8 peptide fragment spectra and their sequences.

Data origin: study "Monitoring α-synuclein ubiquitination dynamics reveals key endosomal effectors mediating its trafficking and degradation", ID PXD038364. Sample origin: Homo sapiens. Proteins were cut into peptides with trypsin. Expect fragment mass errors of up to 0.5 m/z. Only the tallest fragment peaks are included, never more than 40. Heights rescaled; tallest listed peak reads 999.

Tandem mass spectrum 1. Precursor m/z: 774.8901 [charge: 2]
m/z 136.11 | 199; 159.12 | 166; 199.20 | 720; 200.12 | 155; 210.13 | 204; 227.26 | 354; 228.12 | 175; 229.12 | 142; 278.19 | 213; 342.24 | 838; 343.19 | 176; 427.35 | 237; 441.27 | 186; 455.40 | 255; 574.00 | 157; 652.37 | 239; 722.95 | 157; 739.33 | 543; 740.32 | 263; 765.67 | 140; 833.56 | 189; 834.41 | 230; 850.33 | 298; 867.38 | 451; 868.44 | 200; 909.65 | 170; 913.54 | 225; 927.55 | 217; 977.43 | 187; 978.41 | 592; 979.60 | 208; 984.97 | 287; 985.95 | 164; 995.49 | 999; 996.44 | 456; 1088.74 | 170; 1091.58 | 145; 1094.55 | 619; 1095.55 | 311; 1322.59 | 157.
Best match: LLDLVQQSC[+125.0477]NYK
Chance of being right: 90%
Peak annotations:
m/z 136.11 | 199 [Imm-Y]; 159.12 | 166 [none]; 199.20 | 720 [a2]; 200.12 | 155 [none]; 210.13 | 204 [none]; 227.26 | 354 [b2]; 228.12 | 175 [none]; 229.12 | 142 [none]; 278.19 | 213 [none]; 342.24 | 838 [b3]; 343.19 | 176 [none]; 427.35 | 237 [a4]; 441.27 | 186 [none]; 455.40 | 255 [b4]; 574.00 | 157 [none]; 652.37 | 239 [y4]; 722.95 | 157 [none]; 739.33 | 543 [y5]; 740.32 | 263 [y5 iso1]; 765.67 | 140 [none]; 833.56 | 189 [none]; 834.41 | 230 [none]; 850.33 | 298 [y6-NH3]; 867.38 | 451 [y6]; 868.44 | 200 [y6 iso1]; 909.65 | 170 [none]; 913.54 | 225 [none]; 927.55 | 217 [none]; 977.43 | 187 [y7-H2O]; 978.41 | 592 [y7-NH3]; 979.60 | 208 [y7-NH3 iso1]; 984.97 | 287 [none]; 985.95 | 164 [none]; 995.49 | 999 [y7]; 996.44 | 456 [y7 iso1]; 1088.74 | 170 [none]; 1091.58 | 145 [none]; 1094.55 | 619 [y8]; 1095.55 | 311 [y8 iso1]; 1322.59 | 157 [y10].

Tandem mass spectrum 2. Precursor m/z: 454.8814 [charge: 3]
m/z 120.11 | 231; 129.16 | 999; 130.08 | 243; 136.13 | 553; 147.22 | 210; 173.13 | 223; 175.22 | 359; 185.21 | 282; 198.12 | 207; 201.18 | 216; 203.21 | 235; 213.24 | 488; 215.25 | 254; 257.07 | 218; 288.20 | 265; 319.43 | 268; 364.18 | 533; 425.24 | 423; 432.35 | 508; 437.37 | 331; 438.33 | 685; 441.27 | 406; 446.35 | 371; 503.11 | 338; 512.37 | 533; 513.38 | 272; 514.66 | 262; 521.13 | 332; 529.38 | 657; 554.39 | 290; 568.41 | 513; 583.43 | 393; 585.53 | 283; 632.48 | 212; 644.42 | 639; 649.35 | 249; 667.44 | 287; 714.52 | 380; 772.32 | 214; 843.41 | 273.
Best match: KC[+125.0477]YEMASHLR
Chance of being right: 90%
Peak annotations:
m/z 120.11 | 231 [none]; 129.16 | 999 [none]; 130.08 | 243 [none]; 136.13 | 553 [Imm-Y]; 147.22 | 210 [none]; 173.13 | 223 [none]; 175.22 | 359 [y1]; 185.21 | 282 [none]; 198.12 | 207 [none]; 201.18 | 216 [none]; 203.21 | 235 [none]; 213.24 | 488 [y3++]; 215.25 | 254 [none]; 257.07 | 218 [y4++]; 288.20 | 265 [y2]; 319.43 | 268 [none]; 364.18 | 533 [none]; 425.24 | 423 [y3]; 432.35 | 508 [none]; 437.37 | 331 [none]; 438.33 | 685 [none]; 441.27 | 406 [none]; 446.35 | 371 [none]; 503.11 | 338 [none]; 512.37 | 533 [y4]; 513.38 | 272 [none]; 514.66 | 262 [none]; 521.13 | 332 [none]; 529.38 | 657 [none]; 554.39 | 290 [none]; 568.41 | 513 [none]; 583.43 | 393 [y5]; 585.53 | 283 [none]; 632.48 | 212 [none]; 644.42 | 639 [none]; 649.35 | 249 [b4]; 667.44 | 287 [none]; 714.52 | 380 [y6]; 772.32 | 214 [none]; 843.41 | 273 [y7].

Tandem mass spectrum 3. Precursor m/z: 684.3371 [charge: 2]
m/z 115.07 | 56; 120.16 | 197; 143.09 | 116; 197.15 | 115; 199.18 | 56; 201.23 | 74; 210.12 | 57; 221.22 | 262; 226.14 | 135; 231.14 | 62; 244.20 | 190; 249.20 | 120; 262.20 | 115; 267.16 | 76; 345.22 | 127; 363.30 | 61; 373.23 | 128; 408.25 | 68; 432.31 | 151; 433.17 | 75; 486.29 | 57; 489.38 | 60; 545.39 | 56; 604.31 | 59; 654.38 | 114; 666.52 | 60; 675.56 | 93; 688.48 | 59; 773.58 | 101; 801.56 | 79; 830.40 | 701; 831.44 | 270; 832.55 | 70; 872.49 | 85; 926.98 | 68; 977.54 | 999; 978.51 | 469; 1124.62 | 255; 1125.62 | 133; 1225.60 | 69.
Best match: AATFFGC[+125.0477]IGIDK
Chance of being right: 90%
Peak annotations:
m/z 115.07 | 56 [a2]; 120.16 | 197 [Imm-F]; 143.09 | 116 [b2]; 197.15 | 115 [none]; 199.18 | 56 [none]; 201.23 | 74 [none]; 210.12 | 57 [none]; 221.22 | 262 [none]; 226.14 | 135 [b3-H2O]; 231.14 | 62 [none]; 244.20 | 190 [b3]; 249.20 | 120 [none]; 262.20 | 115 [y2]; 267.16 | 76 [none]; 345.22 | 127 [none]; 363.30 | 61 [a4]; 373.23 | 128 [b4-H2O]; 408.25 | 68 [none]; 432.31 | 151 [y4]; 433.17 | 75 [none]; 486.29 | 57 [none]; 489.38 | 60 [y8++]; 545.39 | 56 [y5]; 604.31 | 59 [y10-H2O++]; 654.38 | 114 [none]; 666.52 | 60 [none]; 675.56 | 93 [prec-H2O++]; 688.48 | 59 [none]; 773.58 | 101 [y6]; 801.56 | 79 [none]; 830.40 | 701 [y7]; 831.44 | 270 [y7 iso1]; 832.55 | 70 [none]; 872.49 | 85 [none]; 926.98 | 68 [none]; 977.54 | 999 [y8]; 978.51 | 469 [y8 iso1]; 1124.62 | 255 [y9]; 1125.62 | 133 [y9 iso1]; 1225.60 | 69 [y10].

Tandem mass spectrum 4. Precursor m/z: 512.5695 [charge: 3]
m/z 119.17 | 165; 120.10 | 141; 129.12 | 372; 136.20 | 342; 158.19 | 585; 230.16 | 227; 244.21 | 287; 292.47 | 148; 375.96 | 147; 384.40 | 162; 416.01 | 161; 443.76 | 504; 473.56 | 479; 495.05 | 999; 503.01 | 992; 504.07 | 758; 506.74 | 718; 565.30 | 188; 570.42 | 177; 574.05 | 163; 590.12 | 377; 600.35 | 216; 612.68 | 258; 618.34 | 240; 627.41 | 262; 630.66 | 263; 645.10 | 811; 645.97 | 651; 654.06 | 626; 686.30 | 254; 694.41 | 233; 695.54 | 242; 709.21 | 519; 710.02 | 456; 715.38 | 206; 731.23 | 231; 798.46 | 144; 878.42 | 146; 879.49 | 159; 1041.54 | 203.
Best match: TQQHYYDKC[+125.0477]PK
Chance of being right: 90%
Peak annotations:
m/z 119.17 | 165 [none]; 120.10 | 141 [none]; 129.12 | 372 [y1-H2O]; 136.20 | 342 [Imm-Y]; 158.19 | 585 [none]; 230.16 | 227 [b2]; 244.21 | 287 [y2]; 292.47 | 148 [none]; 375.96 | 147 [none]; 384.40 | 162 [none]; 416.01 | 161 [none]; 443.76 | 504 [none]; 473.56 | 479 [none]; 495.05 | 999 [b4]; 503.01 | 992 [none]; 504.07 | 758 [none]; 506.74 | 718 [prec-H2O+++]; 565.30 | 188 [none]; 570.42 | 177 [none]; 574.05 | 163 [none]; 590.12 | 377 [y8++]; 600.35 | 216 [y4]; 612.68 | 258 [none]; 618.34 | 240 [none]; 627.41 | 262 [none]; 630.66 | 263 [none]; 645.10 | 811 [none]; 645.97 | 651 [none]; 654.06 | 626 [y9++]; 686.30 | 254 [b10-H2O++]; 694.41 | 233 [none]; 695.54 | 242 [b10++]; 709.21 | 519 [none]; 710.02 | 456 [none]; 715.38 | 206 [y5]; 731.23 | 231 [none]; 798.46 | 144 [none]; 878.42 | 146 [y6]; 879.49 | 159 [none]; 1041.54 | 203 [y7].

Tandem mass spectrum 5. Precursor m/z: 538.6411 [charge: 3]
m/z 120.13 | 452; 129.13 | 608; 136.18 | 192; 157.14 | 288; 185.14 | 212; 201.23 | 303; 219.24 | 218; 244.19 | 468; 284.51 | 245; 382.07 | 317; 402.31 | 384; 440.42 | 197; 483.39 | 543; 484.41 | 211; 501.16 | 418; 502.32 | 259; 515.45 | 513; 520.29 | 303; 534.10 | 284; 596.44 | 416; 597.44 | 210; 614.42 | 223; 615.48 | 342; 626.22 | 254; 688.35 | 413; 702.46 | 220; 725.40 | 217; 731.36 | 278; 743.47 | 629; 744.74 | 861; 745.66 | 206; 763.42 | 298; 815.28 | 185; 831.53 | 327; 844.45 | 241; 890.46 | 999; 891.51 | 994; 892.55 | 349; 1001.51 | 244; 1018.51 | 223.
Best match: AKIGLIQFC[+125.0477]LSAPK
Chance of being right: 90%
Peak annotations:
m/z 120.13 | 452 [Imm-F]; 129.13 | 608 [y1-H2O]; 136.18 | 192 [none]; 157.14 | 288 [b3++]; 185.14 | 212 [none]; 201.23 | 303 [none]; 219.24 | 218 [none]; 244.19 | 468 [y2]; 284.51 | 245 [none]; 382.07 | 317 [none]; 402.31 | 384 [y4]; 440.42 | 197 [none]; 483.39 | 543 [b5]; 484.41 | 211 [b5 iso1]; 501.16 | 418 [none]; 502.32 | 259 [none]; 515.45 | 513 [y5]; 520.29 | 303 [none]; 534.10 | 284 [none]; 596.44 | 416 [b6]; 597.44 | 210 [b6 iso1]; 614.42 | 223 [none]; 615.48 | 342 [none]; 626.22 | 254 [none]; 688.35 | 413 [none]; 702.46 | 220 [none]; 725.40 | 217 [y6-H2O or b13-H2O++]; 731.36 | 278 [none]; 743.47 | 629 [y6]; 744.74 | 861 [none]; 745.66 | 206 [none]; 763.42 | 298 [none]; 815.28 | 185 [none]; 831.53 | 327 [none]; 844.45 | 241 [none]; 890.46 | 999 [y7]; 891.51 | 994 [none]; 892.55 | 349 [none]; 1001.51 | 244 [y8-NH3]; 1018.51 | 223 [y8].

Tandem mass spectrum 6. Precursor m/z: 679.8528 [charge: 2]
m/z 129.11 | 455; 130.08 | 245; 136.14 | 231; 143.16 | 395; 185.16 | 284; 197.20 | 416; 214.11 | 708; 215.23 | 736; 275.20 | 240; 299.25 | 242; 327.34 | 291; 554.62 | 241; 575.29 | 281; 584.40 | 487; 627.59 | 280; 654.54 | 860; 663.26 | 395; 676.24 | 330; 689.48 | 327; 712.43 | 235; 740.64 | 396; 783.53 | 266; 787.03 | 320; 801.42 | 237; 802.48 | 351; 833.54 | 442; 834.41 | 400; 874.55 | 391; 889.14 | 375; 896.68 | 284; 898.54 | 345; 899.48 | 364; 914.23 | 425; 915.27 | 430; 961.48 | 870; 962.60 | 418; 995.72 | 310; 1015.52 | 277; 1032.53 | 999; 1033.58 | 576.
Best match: AAALASGC[+125.0477]TVEIK
Chance of being right: 90%
Peak annotations:
m/z 129.11 | 455 [y1-H2O]; 130.08 | 245 [none]; 136.14 | 231 [none]; 143.16 | 395 [b2]; 185.16 | 284 [none]; 197.20 | 416 [none]; 214.11 | 708 [b3]; 215.23 | 736 [none]; 275.20 | 240 [none]; 299.25 | 242 [a4]; 327.34 | 291 [b4]; 554.62 | 241 [none]; 575.29 | 281 [none]; 584.40 | 487 [none]; 627.59 | 280 [none]; 654.54 | 860 [none]; 663.26 | 395 [none]; 676.24 | 330 [none]; 689.48 | 327 [none]; 712.43 | 235 [none]; 740.64 | 396 [none]; 783.53 | 266 [none]; 787.03 | 320 [none]; 801.42 | 237 [none]; 802.48 | 351 [none]; 833.54 | 442 [none]; 834.41 | 400 [none]; 874.55 | 391 [y7]; 889.14 | 375 [none]; 896.68 | 284 [none]; 898.54 | 345 [none]; 899.48 | 364 [none]; 914.23 | 425 [none]; 915.27 | 430 [none]; 961.48 | 870 [y8]; 962.60 | 418 [y8 iso1]; 995.72 | 310 [none]; 1015.52 | 277 [y9-NH3]; 1032.53 | 999 [y9]; 1033.58 | 576 [y9 iso1].

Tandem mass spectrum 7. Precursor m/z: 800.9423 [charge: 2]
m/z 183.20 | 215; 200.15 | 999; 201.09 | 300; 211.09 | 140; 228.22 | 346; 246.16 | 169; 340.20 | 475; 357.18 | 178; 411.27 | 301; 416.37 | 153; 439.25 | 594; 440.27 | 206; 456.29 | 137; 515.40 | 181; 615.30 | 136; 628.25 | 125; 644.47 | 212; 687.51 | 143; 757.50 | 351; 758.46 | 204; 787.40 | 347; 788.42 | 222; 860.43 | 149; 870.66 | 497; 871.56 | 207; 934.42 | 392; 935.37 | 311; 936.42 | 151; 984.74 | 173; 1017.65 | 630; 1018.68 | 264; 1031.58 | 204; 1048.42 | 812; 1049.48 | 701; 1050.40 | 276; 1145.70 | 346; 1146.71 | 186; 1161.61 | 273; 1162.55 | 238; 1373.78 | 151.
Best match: NIC[+125.0477]QFLLEVGIVK
Chance of being right: 90%
Peak annotations:
m/z 183.20 | 215 [none]; 200.15 | 999 [a2]; 201.09 | 300 [none]; 211.09 | 140 [b2-NH3]; 228.22 | 346 [b2 or y2-H2O]; 246.16 | 169 [y2]; 340.20 | 475 [none]; 357.18 | 178 [none]; 411.27 | 301 [none]; 416.37 | 153 [y4]; 439.25 | 594 [b3-NH3]; 440.27 | 206 [b3-NH3 iso1]; 456.29 | 137 [b3]; 515.40 | 181 [y5]; 615.30 | 136 [none]; 628.25 | 125 [none]; 644.47 | 212 [y6]; 687.51 | 143 [y11++]; 757.50 | 351 [y7]; 758.46 | 204 [y7 iso1]; 787.40 | 347 [none]; 788.42 | 222 [none]; 860.43 | 149 [none]; 870.66 | 497 [y8]; 871.56 | 207 [y8 iso1]; 934.42 | 392 [none]; 935.37 | 311 [none]; 936.42 | 151 [none]; 984.74 | 173 [none]; 1017.65 | 630 [y9]; 1018.68 | 264 [y9 iso1]; 1031.58 | 204 [none]; 1048.42 | 812 [none]; 1049.48 | 701 [none]; 1050.40 | 276 [none]; 1145.70 | 346 [y10]; 1146.71 | 186 [y10 iso1]; 1161.61 | 273 [none]; 1162.55 | 238 [none]; 1373.78 | 151 [y11].

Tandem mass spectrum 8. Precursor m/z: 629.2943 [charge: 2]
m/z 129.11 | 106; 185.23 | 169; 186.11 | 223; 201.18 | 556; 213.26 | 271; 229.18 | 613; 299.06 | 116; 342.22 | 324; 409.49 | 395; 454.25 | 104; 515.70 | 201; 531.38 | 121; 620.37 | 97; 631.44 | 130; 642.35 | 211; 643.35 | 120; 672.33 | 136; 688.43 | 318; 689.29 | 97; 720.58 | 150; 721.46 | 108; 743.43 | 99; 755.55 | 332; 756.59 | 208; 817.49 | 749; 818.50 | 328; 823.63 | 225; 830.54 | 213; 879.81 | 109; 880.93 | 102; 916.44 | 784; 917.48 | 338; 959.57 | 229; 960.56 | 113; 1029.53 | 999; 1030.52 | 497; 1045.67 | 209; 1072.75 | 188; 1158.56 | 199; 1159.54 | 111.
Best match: VELC[+125.0477]SFSGYK
Chance of being right: 90%
Peak annotations:
m/z 129.11 | 106 [y1-H2O]; 185.23 | 169 [none]; 186.11 | 223 [none]; 201.18 | 556 [a2]; 213.26 | 271 [none]; 229.18 | 613 [b2]; 299.06 | 116 [none]; 342.22 | 324 [b3]; 409.49 | 395 [none]; 454.25 | 104 [y4]; 515.70 | 201 [none]; 531.38 | 121 [none]; 620.37 | 97 [prec-H2O++]; 631.44 | 130 [none]; 642.35 | 211 [none]; 643.35 | 120 [none]; 672.33 | 136 [none]; 688.43 | 318 [y6]; 689.29 | 97 [y6 iso1]; 720.58 | 150 [none]; 721.46 | 108 [none]; 743.43 | 99 [none]; 755.55 | 332 [none]; 756.59 | 208 [none]; 817.49 | 749 [none]; 818.50 | 328 [none]; 823.63 | 225 [none]; 830.54 | 213 [none]; 879.81 | 109 [none]; 880.93 | 102 [none]; 916.44 | 784 [y7]; 917.48 | 338 [y7 iso1]; 959.57 | 229 [none]; 960.56 | 113 [none]; 1029.53 | 999 [y8]; 1030.52 | 497 [y8 iso1]; 1045.67 | 209 [none]; 1072.75 | 188 [none]; 1158.56 | 199 [y9]; 1159.54 | 111 [y9 iso1].